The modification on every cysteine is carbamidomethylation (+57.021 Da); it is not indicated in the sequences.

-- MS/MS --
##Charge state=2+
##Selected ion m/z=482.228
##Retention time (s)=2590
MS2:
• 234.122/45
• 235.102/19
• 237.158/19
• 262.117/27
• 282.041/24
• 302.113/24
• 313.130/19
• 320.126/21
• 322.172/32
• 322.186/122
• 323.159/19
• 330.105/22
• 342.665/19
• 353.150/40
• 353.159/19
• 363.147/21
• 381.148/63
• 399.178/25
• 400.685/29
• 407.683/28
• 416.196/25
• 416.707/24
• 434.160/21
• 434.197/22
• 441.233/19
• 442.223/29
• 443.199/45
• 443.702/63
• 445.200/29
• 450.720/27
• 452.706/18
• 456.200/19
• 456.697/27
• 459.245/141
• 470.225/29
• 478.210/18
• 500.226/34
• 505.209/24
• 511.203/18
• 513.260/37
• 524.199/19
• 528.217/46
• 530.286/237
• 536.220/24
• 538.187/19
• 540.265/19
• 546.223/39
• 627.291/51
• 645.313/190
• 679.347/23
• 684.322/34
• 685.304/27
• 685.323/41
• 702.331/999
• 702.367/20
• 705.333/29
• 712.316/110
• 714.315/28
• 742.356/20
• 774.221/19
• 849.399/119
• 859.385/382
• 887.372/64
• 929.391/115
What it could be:
- NFGDAHFR - 99%
Modified residues: none; Formula: C43H58N14O12; Theoretical neutral mass: 962.4359 Da; Bond coverage: 6 of 7; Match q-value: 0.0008; Protein match: Porin (SAMN05444388_101124, A0A1M5FVJ1); Protein's organism: Flavobacterium johnsoniae; Termini: one end was not made by the enzyme; Stretches of unproven order: F7-R8
What each peak is: y6 702.33, y4 530.29, y5 645.31, y3 459.25, y2 322.19, y7 849.40, int GDAH 381.15, y5-18 627.29, a2 234.12, y4-17 513.26, y6-18 684.32, y3-17 442.22, b2 262.12, y6-17 685.30, y7-18(2+) 416.20, b5 505.21, b3-17 302.11, int FGD 320.13, b4 434.16, y5(2+) 323.16, y6-18(2+) 342.67, y3-18 441.23

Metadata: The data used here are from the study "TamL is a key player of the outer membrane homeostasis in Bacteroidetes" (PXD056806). Species sampled: Flavobacterium johnsoniae. Outer membrane or OMV proteins digested by FASP with trypsin; nanoLC (C18 Aurora 25 cm, 60 min gradient) on timsTOF Pro with DDA-PASEF. Conditions of this sample: medium: CYE medium. Digested with trypsin. The data come from timsTOF Pro.